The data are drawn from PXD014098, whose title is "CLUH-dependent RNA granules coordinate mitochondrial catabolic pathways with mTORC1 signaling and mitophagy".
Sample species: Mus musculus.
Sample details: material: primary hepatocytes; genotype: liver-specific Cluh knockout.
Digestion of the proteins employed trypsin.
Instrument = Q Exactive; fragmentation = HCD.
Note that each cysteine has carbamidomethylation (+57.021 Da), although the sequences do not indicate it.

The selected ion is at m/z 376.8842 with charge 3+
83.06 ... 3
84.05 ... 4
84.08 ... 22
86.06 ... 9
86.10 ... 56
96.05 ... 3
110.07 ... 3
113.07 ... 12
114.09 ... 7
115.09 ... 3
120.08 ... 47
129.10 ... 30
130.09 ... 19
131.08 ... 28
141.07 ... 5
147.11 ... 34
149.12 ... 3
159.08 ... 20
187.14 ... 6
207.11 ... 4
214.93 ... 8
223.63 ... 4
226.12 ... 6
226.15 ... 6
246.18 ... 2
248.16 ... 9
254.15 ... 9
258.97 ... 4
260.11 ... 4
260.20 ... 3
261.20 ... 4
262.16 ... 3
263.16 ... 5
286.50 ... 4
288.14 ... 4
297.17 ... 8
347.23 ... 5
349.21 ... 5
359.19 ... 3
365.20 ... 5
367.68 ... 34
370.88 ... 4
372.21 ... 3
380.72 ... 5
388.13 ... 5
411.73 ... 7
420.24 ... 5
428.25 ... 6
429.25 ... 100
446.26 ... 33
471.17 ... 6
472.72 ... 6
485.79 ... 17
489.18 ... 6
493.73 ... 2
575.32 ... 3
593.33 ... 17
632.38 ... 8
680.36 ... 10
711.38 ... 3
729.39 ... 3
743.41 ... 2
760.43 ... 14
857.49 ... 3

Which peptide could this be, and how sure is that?
GTLPQERVTK
Chance of being right: 99%

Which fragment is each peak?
[(84.05, "imm E-18"), (84.08, "imm K-17"), (86.10, "imm L/I"), (129.10, "y1-18"), (130.09, "y1-17"), (131.08, "a2"), (141.07, "b2-18"), (147.11, "y1"), (159.08, "b2"), (226.12, "PQ internal"), (248.16, "y2"), (254.15, "b3-18"), (286.50, "y7^3"), (347.23, "y3"), (370.88, "prec-18^3"), (372.21, "y6-17^2"), (380.72, "y6^2"), (420.24, "y7-18^2"), (429.25, "y7^2"), (485.79, "y8^2"), (632.38, "y5"), (711.38, "PQERVT internal"), (743.41, "y6-17"), (760.43, "y6"), (857.49, "y7")]